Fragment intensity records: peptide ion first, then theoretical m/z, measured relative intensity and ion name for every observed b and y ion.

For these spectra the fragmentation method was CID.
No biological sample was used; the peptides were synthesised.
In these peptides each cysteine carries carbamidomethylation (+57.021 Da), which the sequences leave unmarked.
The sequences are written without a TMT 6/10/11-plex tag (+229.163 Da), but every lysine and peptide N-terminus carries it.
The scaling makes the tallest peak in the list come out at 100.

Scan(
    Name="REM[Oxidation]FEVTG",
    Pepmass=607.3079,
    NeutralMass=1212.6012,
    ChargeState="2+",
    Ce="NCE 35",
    mzs=[469.734, 515.314, 519.268, 569.792, 1037.529],
    intensities=[100, 38, 50, 38, 12],
    ann=["b5++", "b2", "b6++", "b7++", "b6"]
)

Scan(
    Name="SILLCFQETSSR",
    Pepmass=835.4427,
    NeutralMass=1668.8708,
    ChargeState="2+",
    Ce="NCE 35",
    mzs=[262.151, 317.202, 349.183, 427.704, 430.286, 450.231, 507.719, 543.370, 579.273, 620.803, 656.454, 677.345, 707.332, 816.485, 854.400, 963.553, 1014.431, 1091.612, 1127.515, 1220.655, 1240.599, 1321.702, 1353.683, 1408.734, 1495.766],
    intensities=[4, 43, 8, 1, 81, 40, 1, 90, 20, 2, 100, 4, 44, 52, 52, 25, 87, 33, 85, 60, 85, 13, 50, 9, 14],
    ann=["y2", "b1", "y3", "y7++", "b2", "y4", "y8++", "b3", "y5", "y10++", "b4", "y11++", "y6", "b5", "y7", "b6", "y8", "b7", "y9", "b8", "y10", "b9", "y11", "b10", "b11"]
)

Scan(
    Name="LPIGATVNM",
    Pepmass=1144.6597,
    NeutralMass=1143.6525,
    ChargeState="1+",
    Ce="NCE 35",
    mzs=[343.254, 440.307, 535.254, 553.391, 592.276, 610.413, 681.450, 705.360, 782.497, 802.413, 881.566, 995.609],
    intensities=[12, 9, 1, 24, 3, 18, 31, 1, 53, 100, 60, 63],
    ann=["b1", "b2", "y5", "b3", "y6", "b4", "b5", "y7", "b6", "y8", "b7", "b8"]
)

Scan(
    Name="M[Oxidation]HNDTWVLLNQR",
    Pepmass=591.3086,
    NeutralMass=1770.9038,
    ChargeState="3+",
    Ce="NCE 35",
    mzs=[303.178, 314.657, 322.198, 372.171, 377.206, 417.220, 422.695, 464.772, 514.265, 515.734, 530.305, 565.269, 572.809, 621.811, 629.831, 643.389, 678.353, 698.360, 735.374, 742.457, 743.334, 799.403, 844.382, 928.536, 1029.584, 1030.461, 1129.530, 1144.611],
    intensities=[4, 5, 2, 27, 2, 49, 44, 8, 7, 65, 69, 97, 4, 53, 1, 100, 15, 1, 11, 62, 28, 4, 11, 20, 6, 7, 2, 2],
    ann=["y2", "b3++", "y5++", "b4++", "b1", "y3", "b5++", "y7++", "b2", "b6++", "y4", "b7++", "y9++", "b8++", "y10++", "y5", "b9++", "y11++", "b10++", "y6", "b4", "b11++", "b5", "y7", "y8", "b6", "b7", "y9"]
)

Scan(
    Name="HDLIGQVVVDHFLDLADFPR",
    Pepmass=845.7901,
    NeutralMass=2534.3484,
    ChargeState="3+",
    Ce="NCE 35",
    mzs=[272.172, 298.174, 354.716, 367.229, 383.226, 417.211, 419.240, 447.256, 482.256, 496.790, 534.267, 546.324, 547.287, 595.340, 605.304, 615.817, 653.372, 673.330, 708.424, 718.388, 721.901, 722.865, 765.446, 772.399, 795.435, 821.933, 833.415, 851.978, 885.962, 893.504, 909.491, 914.473, 946.499, 966.033, 971.015, 992.573, 1001.552, 1027.557, 1059.065, 1085.071, 1091.641, 1093.568, 1132.599, 1181.126, 1190.709, 1230.627, 1305.736, 1345.654, 1444.722, 1543.790],
    intensities=[4, 3, 6, 5, 5, 2, 40, 36, 21, 31, 6, 12, 4, 16, 11, 20, 12, 9, 35, 43, 38, 15, 9, 14, 48, 9, 18, 7, 3, 18, 68, 8, 44, 22, 4, 17, 14, 12, 100, 5, 18, 38, 10, 5, 35, 15, 29, 15, 10, 4],
    ann=["y2", "b3++", "b4++", "b1", "b5++", "y7++", "y3", "b6++", "b2", "b7++", "y4", "b8++", "y9++", "b3", "y5", "y10++", "b10++", "y11++", "b4", "y6", "b11++", "y12++", "b5", "y13++", "b12++", "y14++", "y7", "b13++", "y15++", "b6", "b14++", "y16++", "y8", "b15++", "y17++", "b7", "b16++", "y18++", "b17++", "y19++", "b8", "y9", "b18++", "b19++", "b9", "y10", "b10", "y11", "y12", "y13"]
)

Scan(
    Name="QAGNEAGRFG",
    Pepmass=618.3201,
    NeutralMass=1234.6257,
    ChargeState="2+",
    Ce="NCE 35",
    mzs=[223.108, 358.229, 379.209, 429.266, 436.230, 486.287, 507.267, 580.804, 600.330, 636.310, 729.373, 750.353, 800.410, 807.374, 857.431, 878.411],
    intensities=[3, 6, 2, 10, 3, 6, 100, 8, 16, 3, 47, 3, 14, 10, 10, 5],
    ann=["y2", "b1", "y3", "b2", "y4", "b3", "y5", "b9++", "b4", "y6", "b5", "y7", "b6", "y8", "b7", "y9"]
)

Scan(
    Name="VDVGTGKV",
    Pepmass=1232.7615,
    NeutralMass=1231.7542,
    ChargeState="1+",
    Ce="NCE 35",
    mzs=[444.266, 475.344, 532.366, 543.334, 600.355, 633.413, 690.435, 701.403, 758.425, 789.503, 904.530, 1115.682],
    intensities=[17, 5, 8, 7, 5, 6, 27, 7, 6, 100, 45, 80],
    ann=["b2", "y2", "y3", "b3", "b4", "y4", "y5", "b5", "b6", "y6", "y7", "b7"]
)

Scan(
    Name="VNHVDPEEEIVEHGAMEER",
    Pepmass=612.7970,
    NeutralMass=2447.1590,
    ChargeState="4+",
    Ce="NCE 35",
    mzs=[277.126, 290.674, 304.162, 329.239, 340.208, 397.722, 415.185, 433.204, 443.282, 510.769, 529.240, 552.251, 564.245, 575.291, 580.340, 585.782, 586.295, 590.593, 628.981, 635.282, 639.812, 650.304, 672.661, 679.409, 692.303, 696.354, 707.316, 714.825, 715.676, 745.888, 758.690, 779.346, 794.436, 810.409, 827.872, 829.362, 885.386, 934.920, 942.968, 958.405, 1057.473],
    intensities=[7, 16, 8, 2, 11, 75, 8, 1, 12, 3, 2, 35, 4, 2, 23, 2, 9, 2, 5, 3, 15, 2, 3, 3, 14, 10, 1, 3, 9, 2, 2, 4, 11, 6, 100, 34, 47, 4, 1, 4, 3],
    ann=["y7+++", "b3++", "y2", "b1", "b4++", "b5++", "y7++", "y3", "b2", "b7++", "y9++", "y14+++", "y4", "b8++", "b3", "y10++", "b13+++", "y15+++", "b15+++", "y5", "b9++", "y11++", "b16+++", "b4", "y6", "b10++", "y18+++", "y12++", "b17+++", "b11++", "b18+++", "y13++", "b5", "b12++", "y14++", "y7", "y15++", "y16++", "b15++", "y8", "y9"]
)

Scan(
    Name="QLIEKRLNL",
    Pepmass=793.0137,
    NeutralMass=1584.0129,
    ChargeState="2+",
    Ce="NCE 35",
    mzs=[358.229, 359.229, 436.798, 471.313, 515.330, 535.852, 557.861, 584.397, 614.403, 670.445, 713.440, 727.466, 872.588, 1001.630, 1070.697, 1114.715, 1226.798, 1227.799, 1339.883],
    intensities=[16, 2, 10, 16, 4, 1, 2, 12, 26, 13, 46, 100, 47, 12, 3, 13, 1, 14, 1],
    ann=["b1", "y3", "y5++", "b2", "y4", "b5++", "y7++", "b3", "y8++", "b7++", "b4", "b8++", "y5", "y6", "b5", "y7", "b6", "y8", "b7"]
)

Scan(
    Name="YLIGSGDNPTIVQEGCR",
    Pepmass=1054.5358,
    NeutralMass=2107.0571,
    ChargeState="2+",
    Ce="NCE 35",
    mzs=[392.171, 393.234, 481.740, 506.318, 521.214, 530.266, 619.402, 649.272, 676.423, 716.828, 745.339, 748.341, 763.455, 820.477, 858.423, 861.425, 935.504, 962.472, 1059.525, 1146.599, 1173.568, 1247.647, 1288.595, 1345.616, 1360.731, 1432.649, 1459.799, 1489.670, 1587.858, 1602.754, 1715.838, 1716.901, 1933.953],
    intensities=[13, 29, 1, 45, 1, 2, 41, 11, 15, 1, 4, 24, 10, 9, 2, 15, 100, 7, 9, 1, 89, 7, 6, 15, 18, 11, 15, 63, 4, 21, 12, 10, 6],
    ann=["y3", "b1", "y8++", "b2", "y4", "y9++", "b3", "y5", "b4", "y13++", "y14++", "y6", "b5", "b6", "y16++", "y7", "b7", "y8", "y9", "b9", "y10", "b10", "y11", "y12", "b11", "y13", "b12", "y14", "b13", "y15", "y16", "b14", "b16"]
)

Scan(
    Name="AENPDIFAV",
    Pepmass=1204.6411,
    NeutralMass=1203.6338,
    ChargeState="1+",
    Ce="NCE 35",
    mzs=[430.250, 544.293, 641.346, 661.356, 756.373, 869.457, 1016.525, 1087.562],
    intensities=[9, 25, 5, 2, 100, 59, 70, 62],
    ann=["b2", "b3", "b4", "y6", "b5", "b6", "b7", "b8"]
)

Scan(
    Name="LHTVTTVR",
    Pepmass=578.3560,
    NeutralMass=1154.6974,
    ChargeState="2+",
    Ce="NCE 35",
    mzs=[175.119, 238.645, 274.187, 338.703, 340.718, 343.254, 375.235, 391.242, 407.233, 441.766, 476.283, 480.313, 491.300, 581.361, 676.399, 680.429, 781.477, 813.458, 882.525, 981.593],
    intensities=[16, 2, 4, 1, 11, 48, 5, 3, 4, 10, 12, 20, 5, 4, 38, 18, 12, 100, 10, 20],
    ann=["y1", "y4++", "y2", "y6++", "b4++", "b1", "y3", "b5++", "y7++", "b6++", "y4", "b2", "b7++", "b3", "y6", "b4", "b5", "y7", "b6", "b7"]
)

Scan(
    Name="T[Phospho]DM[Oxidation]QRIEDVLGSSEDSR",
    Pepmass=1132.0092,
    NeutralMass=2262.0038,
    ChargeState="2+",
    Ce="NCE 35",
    mzs=[377.178, 411.184, 475.233, 526.211, 593.253, 653.810, 657.784, 673.247, 680.285, 707.318, 737.306, 792.371, 795.890, 850.390, 869.407, 926.921, 943.924, 949.458, 957.406, 1001.437, 1044.953, 1064.485, 1070.490, 1193.528, 1199.533, 1306.612, 1314.560, 1413.628, 1526.712, 1590.772, 1670.766, 1737.807, 1757.798, 1886.840],
    intensities=[6, 3, 1, 12, 5, 3, 27, 2, 2, 2, 10, 2, 2, 12, 38, 32, 17, 100, 4, 3, 5, 66, 4, 4, 10, 5, 33, 6, 7, 4, 1, 11, 1, 7],
    ann=["y3", "b1", "y9++", "b2", "y5", "y12++", "b8++", "b3", "y6", "b9++", "y7", "b11++", "y14++", "y8", "y15++", "y16++", "b14++", "y9", "b5", "b15++", "b16++", "y10", "b6", "y11", "b7", "y12", "b8", "b9", "b10", "y14", "b12", "y15", "b13", "b14"]
)